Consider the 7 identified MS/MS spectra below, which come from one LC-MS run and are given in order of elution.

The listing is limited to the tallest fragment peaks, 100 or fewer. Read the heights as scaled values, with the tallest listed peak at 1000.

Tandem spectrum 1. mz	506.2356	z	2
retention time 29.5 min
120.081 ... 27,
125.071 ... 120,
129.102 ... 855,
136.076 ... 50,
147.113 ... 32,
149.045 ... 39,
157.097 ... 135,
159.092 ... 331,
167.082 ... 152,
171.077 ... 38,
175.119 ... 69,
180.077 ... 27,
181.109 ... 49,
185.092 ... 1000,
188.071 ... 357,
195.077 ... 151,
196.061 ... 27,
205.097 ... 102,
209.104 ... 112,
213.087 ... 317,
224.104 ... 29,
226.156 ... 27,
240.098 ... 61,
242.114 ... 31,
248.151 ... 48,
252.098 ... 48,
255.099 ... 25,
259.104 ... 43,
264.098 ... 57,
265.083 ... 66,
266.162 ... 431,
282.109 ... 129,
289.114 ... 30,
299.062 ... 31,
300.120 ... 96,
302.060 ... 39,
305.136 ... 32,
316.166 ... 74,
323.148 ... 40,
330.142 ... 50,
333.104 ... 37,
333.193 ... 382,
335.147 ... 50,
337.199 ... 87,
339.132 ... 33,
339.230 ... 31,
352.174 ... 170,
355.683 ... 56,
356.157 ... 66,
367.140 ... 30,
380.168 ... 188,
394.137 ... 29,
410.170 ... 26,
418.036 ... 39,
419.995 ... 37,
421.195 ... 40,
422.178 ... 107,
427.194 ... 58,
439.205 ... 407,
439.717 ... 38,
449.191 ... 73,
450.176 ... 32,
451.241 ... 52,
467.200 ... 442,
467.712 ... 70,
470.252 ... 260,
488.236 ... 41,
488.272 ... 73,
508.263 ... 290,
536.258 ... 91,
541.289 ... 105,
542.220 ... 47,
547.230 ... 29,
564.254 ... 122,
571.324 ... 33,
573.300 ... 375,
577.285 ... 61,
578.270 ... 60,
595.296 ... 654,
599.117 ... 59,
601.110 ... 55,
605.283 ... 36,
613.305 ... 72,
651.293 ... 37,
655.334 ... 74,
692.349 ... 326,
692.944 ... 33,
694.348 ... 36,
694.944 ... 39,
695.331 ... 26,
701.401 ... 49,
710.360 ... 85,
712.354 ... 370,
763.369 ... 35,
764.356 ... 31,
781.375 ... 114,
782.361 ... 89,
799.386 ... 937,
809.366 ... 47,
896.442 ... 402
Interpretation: DPSGNAHKW
Match confidence: 99%
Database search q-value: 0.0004
Source protein: 3-phosphoinositide-dependent protein kinase 1 (PDPK1, O15530)
Organism: Homo sapiens
Labelled peaks: 205.097 (y1), 333.193 (y2), 470.252 (y3), 541.289 (y4), 655.334 (y5), 712.354 (y6), 799.386 (y7), 896.442 (y8), 213.087 (b2), 300.120 (b3), 542.220 (b6), 316.166 (y2-NH3), 695.331 (y6-NH3), 781.375 (y7-H2O), 782.361 (y7-NH3), 439.717 (y8-H2O++), 195.077 (b2-H2O), 282.109 (b3-H2O), 339.132 (b4-H2O), 185.092 (a2), 224.104 (internal PSG-H2O), 242.114 (internal PSG), 259.104 (internal SGN), 323.148 (internal NAH), 330.142 (internal SGNA), 337.199 (internal AHK), 356.157 (internal PSGN), 380.168 (internal GNAH), 427.194 (internal PSGNA), 451.241 (internal NAHK), 564.254 (internal PSGNAH), 159.092 (W immonium)

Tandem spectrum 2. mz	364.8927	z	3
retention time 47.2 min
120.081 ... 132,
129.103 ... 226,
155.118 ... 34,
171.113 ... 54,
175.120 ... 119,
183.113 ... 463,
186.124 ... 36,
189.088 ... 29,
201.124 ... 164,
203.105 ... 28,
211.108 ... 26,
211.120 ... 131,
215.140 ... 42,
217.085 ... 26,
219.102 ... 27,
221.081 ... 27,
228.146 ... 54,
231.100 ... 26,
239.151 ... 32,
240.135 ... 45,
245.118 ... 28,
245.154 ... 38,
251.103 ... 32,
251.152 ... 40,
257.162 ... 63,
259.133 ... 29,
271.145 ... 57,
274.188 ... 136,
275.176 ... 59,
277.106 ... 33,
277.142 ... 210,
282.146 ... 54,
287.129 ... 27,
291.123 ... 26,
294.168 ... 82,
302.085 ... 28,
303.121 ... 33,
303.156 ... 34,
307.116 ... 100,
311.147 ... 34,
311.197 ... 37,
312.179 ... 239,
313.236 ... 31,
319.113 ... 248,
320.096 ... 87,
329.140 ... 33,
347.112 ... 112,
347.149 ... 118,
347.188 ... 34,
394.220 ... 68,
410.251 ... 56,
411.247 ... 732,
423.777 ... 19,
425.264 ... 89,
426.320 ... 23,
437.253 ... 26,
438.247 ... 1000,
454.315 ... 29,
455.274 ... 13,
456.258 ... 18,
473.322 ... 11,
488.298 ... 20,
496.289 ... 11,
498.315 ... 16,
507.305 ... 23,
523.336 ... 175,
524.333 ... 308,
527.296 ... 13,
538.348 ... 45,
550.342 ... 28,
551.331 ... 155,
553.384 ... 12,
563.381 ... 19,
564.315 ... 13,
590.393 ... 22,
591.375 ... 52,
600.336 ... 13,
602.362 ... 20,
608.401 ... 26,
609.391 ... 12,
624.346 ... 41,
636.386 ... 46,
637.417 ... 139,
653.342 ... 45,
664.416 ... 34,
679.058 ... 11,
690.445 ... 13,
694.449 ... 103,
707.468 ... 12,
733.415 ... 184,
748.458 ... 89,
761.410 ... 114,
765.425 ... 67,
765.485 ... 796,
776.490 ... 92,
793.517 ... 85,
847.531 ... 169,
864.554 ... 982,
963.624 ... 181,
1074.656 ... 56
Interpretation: EVARILHRV
Match confidence: 99%
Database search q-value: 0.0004
Source protein: Ras and Rab interactor 3 (RIN3, Q8TB24)
Organism: Homo sapiens
Labelled peaks: 274.188 (y2), 411.247 (y3), 524.333 (y4), 637.417 (y5), 793.517 (y6), 864.554 (y7), 963.624 (y8), 456.258 (b4), 410.251 (b7++), 488.298 (b8++), 257.162 (y2-NH3), 394.220 (y3-NH3), 507.305 (y4-NH3), 776.490 (y6-NH3), 847.531 (y7-NH3), 211.108 (b2-H2O), 282.146 (b3-H2O), 438.247 (b4-H2O), 551.331 (b5-H2O), 664.416 (b6-H2O), 201.124 (a2), 171.113 (internal VA), 228.146 (internal AR), 251.152 (internal LH), 294.168 (internal HR), 454.315 (internal ARIL)

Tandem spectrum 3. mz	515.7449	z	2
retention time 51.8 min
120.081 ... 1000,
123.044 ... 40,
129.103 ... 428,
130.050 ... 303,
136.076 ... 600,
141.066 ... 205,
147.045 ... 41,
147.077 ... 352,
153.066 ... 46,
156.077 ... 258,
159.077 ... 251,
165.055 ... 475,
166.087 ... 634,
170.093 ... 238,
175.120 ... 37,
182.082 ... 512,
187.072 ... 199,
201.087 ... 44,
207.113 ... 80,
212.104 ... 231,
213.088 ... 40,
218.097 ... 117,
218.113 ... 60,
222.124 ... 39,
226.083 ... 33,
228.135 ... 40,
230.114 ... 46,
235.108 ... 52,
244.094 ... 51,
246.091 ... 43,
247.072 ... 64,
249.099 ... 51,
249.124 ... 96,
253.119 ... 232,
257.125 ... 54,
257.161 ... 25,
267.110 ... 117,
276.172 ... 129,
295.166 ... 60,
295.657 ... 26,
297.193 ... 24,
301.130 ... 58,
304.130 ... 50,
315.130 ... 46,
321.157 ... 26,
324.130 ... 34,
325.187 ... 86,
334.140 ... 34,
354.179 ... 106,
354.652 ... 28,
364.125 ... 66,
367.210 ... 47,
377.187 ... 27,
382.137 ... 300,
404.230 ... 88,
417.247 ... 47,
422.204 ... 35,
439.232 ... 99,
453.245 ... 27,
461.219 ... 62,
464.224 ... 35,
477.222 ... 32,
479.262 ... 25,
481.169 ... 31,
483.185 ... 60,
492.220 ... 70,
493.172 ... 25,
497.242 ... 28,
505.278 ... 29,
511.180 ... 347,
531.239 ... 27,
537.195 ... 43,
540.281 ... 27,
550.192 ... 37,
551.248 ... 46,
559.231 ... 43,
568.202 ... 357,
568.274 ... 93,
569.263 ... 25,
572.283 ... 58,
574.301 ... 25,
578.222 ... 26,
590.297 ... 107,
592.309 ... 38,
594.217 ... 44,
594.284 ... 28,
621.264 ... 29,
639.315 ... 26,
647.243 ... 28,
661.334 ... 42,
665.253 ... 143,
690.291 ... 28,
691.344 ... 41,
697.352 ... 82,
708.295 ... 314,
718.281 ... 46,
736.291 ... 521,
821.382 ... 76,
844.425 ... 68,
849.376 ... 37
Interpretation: GEFKQTSSF
Match confidence: 99%
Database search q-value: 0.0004
Source protein: Junctional adhesion molecule A (F11R, Q9Y624)
Organism: Homo sapiens
Labelled peaks: 166.087 (y1), 253.119 (y2), 569.263 (y5), 697.352 (y6), 844.425 (y7), 187.072 (b2), 334.140 (b3), 590.297 (b5), 691.344 (b6), 235.108 (y2-H2O), 551.248 (y5-H2O), 572.283 (b5-H2O), 159.077 (a2), 404.230 (internal FKQ), 505.278 (internal FKQT), 120.081 (F immonium)
Probably co-isolated: DEHEGPALY/2 at m/z 515.73, with 182.082 (y1), 295.166 (y2), 382.137 (b3), 511.180 (b4), 568.202 (b5), 665.253 (b6), 736.291 (b7), 849.376 (b8)

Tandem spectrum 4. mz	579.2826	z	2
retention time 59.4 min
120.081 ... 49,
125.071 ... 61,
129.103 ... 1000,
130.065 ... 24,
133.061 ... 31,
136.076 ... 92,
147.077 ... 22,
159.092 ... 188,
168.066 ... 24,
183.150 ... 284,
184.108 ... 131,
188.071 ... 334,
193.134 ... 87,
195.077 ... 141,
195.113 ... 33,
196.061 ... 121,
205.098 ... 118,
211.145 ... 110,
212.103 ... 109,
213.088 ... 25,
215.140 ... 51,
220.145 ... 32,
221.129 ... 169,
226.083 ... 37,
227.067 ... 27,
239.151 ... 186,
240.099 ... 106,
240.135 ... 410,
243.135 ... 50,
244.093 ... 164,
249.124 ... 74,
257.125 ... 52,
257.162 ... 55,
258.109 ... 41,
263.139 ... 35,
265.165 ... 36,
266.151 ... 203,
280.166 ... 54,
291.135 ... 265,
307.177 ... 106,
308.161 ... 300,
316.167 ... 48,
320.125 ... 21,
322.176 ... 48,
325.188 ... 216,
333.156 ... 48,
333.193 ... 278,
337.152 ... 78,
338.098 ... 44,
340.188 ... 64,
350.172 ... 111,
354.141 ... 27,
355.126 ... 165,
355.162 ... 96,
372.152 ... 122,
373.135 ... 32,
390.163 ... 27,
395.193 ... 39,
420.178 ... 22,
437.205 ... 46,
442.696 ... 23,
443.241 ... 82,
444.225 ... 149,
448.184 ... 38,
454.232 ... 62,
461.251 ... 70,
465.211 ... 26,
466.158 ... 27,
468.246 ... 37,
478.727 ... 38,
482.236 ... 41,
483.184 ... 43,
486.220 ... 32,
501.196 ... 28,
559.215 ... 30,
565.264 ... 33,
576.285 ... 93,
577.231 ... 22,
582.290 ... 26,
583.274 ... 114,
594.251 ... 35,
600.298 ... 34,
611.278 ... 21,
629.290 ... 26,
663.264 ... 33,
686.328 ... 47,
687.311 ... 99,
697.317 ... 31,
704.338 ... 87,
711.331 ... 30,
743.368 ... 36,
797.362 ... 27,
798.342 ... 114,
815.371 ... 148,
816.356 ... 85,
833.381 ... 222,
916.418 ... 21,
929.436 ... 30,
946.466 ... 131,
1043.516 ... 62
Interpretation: NPIEQDQKW
Match confidence: 99%
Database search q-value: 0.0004
Source protein: Serine/threonine-protein kinase SMG1 (SMG1, Q96Q15)
Organism: Homo sapiens
Labelled peaks: 205.098 (y1), 333.193 (y2), 461.251 (y3), 576.285 (y4), 704.338 (y5), 833.381 (y6), 946.466 (y7), 1043.516 (y8), 212.103 (b2), 325.188 (b3), 454.232 (b4), 582.290 (b5), 697.317 (b6), 316.167 (y2-NH3), 443.241 (y3-H2O), 444.225 (y3-NH3), 686.328 (y5-H2O), 687.311 (y5-NH3), 815.371 (y6-H2O), 816.356 (y6-NH3), 929.436 (y7-NH3), 195.077 (b2-NH3), 307.177 (b3-H2O), 308.161 (b3-NH3), 437.205 (b4-NH3), 565.264 (b5-NH3), 184.108 (a2), 322.176 (internal PIE-H2O), 340.188 (internal PIE), 355.126 (internal EQD-H2O), 372.152 (internal QDQ), 373.135 (internal EQD), 468.246 (internal PIEQ), 486.220 (internal IEQD), 501.196 (internal EQDQ), 583.274 (internal PIEQD), 711.331 (internal PIEQDQ), 159.092 (W immonium)

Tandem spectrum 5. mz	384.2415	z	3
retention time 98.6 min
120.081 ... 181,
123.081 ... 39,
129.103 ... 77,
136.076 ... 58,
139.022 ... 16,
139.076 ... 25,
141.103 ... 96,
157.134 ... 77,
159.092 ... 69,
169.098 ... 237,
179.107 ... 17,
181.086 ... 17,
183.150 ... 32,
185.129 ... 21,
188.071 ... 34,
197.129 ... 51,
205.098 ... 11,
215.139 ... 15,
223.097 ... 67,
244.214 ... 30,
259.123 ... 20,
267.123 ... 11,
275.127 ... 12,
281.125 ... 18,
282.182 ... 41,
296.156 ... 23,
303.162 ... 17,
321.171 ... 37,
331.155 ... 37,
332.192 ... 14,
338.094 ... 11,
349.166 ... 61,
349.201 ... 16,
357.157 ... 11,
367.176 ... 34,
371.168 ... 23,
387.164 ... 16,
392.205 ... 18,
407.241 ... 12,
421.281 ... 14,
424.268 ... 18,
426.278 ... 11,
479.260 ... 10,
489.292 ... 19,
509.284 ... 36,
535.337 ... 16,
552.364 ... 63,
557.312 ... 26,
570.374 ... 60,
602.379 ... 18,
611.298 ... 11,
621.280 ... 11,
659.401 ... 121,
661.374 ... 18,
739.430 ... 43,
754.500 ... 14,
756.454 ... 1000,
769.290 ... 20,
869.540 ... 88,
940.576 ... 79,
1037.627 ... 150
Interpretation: LPALPGIRKW
Match confidence: 99%
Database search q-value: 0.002
Labelled peaks: 205.098 (y1), 489.292 (y3), 602.379 (y4), 659.401 (y5), 756.454 (y6), 869.540 (y7), 940.576 (y8), 1037.627 (y9), 282.182 (b3), 739.430 (y6-NH3), 183.150 (a2), 141.103 (internal PA-CO), 157.134 (internal AL-CO), 169.098 (internal PA), 185.129 (internal AL), 424.268 (internal PGIR), 552.364 (internal PGIRK), 159.092 (W immonium)

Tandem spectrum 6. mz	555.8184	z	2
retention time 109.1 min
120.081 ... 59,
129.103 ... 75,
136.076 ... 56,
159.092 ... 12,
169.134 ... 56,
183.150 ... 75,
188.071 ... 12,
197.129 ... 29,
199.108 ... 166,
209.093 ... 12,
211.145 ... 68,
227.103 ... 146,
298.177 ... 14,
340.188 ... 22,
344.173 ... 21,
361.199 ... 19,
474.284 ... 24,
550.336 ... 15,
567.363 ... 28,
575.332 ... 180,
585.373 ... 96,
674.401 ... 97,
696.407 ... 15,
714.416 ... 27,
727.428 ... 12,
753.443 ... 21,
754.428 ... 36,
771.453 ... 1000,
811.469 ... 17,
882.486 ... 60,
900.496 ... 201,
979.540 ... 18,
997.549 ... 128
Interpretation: LPEPVTLRW
Match confidence: 99%
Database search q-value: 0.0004
Source protein: HLA class I histocompatibility antigen, alpha chain E (HLA-E, P13747)
Organism: Homo sapiens
Labelled peaks: 361.199 (y2), 474.284 (y3), 575.332 (y4), 674.401 (y5), 771.453 (y6), 900.496 (y7), 997.549 (y8), 211.145 (b2), 340.188 (b3), 344.173 (y2-NH3), 753.443 (y6-H2O), 754.428 (y6-NH3), 882.486 (y7-H2O), 979.540 (y8-H2O), 183.150 (a2), 169.134 (internal PV-CO), 197.129 (internal PV), 199.108 (internal PE-CO), 209.093 (internal PE-H2O), 227.103 (internal PE), 298.177 (internal PVT), 567.363 (internal PVTLR), 159.092 (W immonium)

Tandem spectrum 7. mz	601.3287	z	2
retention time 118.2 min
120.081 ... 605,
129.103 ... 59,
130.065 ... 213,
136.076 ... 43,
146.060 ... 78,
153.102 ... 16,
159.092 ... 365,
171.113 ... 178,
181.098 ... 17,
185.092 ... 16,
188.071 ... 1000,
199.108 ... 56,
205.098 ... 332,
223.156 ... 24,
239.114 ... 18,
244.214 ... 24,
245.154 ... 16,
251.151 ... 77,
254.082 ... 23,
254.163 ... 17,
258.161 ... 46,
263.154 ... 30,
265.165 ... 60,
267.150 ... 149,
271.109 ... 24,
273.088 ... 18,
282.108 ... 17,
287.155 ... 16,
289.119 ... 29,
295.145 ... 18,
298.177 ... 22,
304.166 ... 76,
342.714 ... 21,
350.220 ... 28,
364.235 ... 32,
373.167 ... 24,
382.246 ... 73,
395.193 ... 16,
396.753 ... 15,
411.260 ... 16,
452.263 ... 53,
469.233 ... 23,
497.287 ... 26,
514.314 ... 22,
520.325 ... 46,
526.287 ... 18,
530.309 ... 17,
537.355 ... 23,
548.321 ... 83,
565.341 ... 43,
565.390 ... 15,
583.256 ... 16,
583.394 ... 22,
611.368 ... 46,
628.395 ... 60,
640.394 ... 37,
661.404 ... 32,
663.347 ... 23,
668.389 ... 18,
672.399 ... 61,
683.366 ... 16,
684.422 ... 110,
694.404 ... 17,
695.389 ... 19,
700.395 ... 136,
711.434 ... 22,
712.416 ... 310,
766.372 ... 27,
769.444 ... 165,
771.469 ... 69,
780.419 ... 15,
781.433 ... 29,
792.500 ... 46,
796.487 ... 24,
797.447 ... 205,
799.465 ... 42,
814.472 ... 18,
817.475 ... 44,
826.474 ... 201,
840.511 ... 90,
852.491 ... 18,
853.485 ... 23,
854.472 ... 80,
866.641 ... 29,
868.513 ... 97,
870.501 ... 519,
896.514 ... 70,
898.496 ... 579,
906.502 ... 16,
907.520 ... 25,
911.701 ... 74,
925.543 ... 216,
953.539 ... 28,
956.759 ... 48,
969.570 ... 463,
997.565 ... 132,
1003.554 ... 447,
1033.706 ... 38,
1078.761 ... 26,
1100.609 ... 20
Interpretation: TPPRLFWVW
Match confidence: 99%
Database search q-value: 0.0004
Source protein: Galectin-3-binding protein (LGALS3BP, Q08380)
Organism: Homo sapiens
Labelled peaks: 205.098 (y1), 304.166 (y2), 906.502 (y6), 1003.554 (y7), 1100.609 (y8), 199.108 (b2), 452.263 (b4), 565.341 (b5), 712.416 (b6), 898.496 (b7), 997.565 (b8), 181.098 (b2-H2O), 548.321 (b5-NH3), 694.404 (b6-H2O), 695.389 (b6-NH3), 171.113 (a2), 537.355 (a5), 684.422 (a6), 870.501 (a7), 969.570 (a8), 514.314 (internal PRLF), 611.368 (internal PPRLF), 700.395 (internal PRLFW), 797.447 (internal PPRLFW), 799.465 (internal PRLFWV), 120.081 (F immonium), 159.092 (W immonium)

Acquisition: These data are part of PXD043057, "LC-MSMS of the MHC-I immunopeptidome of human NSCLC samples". The sample was prepared from Homo sapiens. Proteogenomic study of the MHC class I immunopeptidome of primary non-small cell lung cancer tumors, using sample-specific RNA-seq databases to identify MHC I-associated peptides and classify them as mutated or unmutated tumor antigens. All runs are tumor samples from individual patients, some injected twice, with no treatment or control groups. The sample: material: lung tumor tissue; clinical group: non-small cell lung carcinoma; extract: MHC class I immunoprecipitation (W6/32), eluted peptides. Prep note: protease digestion skipped. Data were collected on orbitrap.